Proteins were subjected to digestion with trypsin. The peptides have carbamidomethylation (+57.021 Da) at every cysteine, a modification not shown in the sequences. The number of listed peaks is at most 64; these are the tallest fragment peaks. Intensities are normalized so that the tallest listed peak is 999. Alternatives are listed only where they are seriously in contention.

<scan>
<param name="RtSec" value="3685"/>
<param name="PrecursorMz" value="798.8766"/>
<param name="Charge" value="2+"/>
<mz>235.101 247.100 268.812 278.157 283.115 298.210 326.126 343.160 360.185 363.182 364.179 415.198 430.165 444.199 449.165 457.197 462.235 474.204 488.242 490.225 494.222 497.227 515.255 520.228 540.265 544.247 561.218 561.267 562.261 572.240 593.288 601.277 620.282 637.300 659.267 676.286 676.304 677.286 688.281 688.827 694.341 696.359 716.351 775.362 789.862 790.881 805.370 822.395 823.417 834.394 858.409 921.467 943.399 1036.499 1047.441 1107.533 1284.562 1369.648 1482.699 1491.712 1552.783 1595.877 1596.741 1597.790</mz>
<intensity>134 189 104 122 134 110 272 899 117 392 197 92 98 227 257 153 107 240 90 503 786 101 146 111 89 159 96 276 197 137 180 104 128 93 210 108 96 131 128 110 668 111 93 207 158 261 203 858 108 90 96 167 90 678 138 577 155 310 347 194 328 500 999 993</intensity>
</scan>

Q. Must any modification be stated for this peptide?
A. No modifications to list.

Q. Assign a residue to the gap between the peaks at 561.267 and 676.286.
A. The separation is 115.019, consistent with aspartate (D) at residue mass 115.027.

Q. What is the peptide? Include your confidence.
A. NLDFADVQTVMTDK - almost certain

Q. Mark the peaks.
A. 343.16 [b3+] | 363.18 [y3+] | 449.17 [int. DFAD] | 462.24 [a4+] | 490.23 [b4+] | 494.22 [y4+] | 544.25 [b5-NH3+] | 561.27 [b5+] | 593.29 [y5+] | 659.27 [b6-NH3+] | 676.29 [b6+] | 676.30 [y12-H2O++] | 694.34 [y6+] | 775.36 [b7+] | 789.86 [p-H2O++] | 805.37 [y7-NH3+] | 822.40 [y7+] | 921.47 [y8+] | 1036.50 [y9+] | 1107.53 [y10+] | 1369.65 [y12+] | 1482.70 [y13+] | 1596.74 [p+]

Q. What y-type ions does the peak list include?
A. y3, y4, y5, y6, y7, y8, y9, y10, y12 and y13.

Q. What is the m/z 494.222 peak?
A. m/z 494.222 = y4+; the last 4 residues (MTDK), charge 1+.

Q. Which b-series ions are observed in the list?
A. b3, b4, b5, b6 and b7.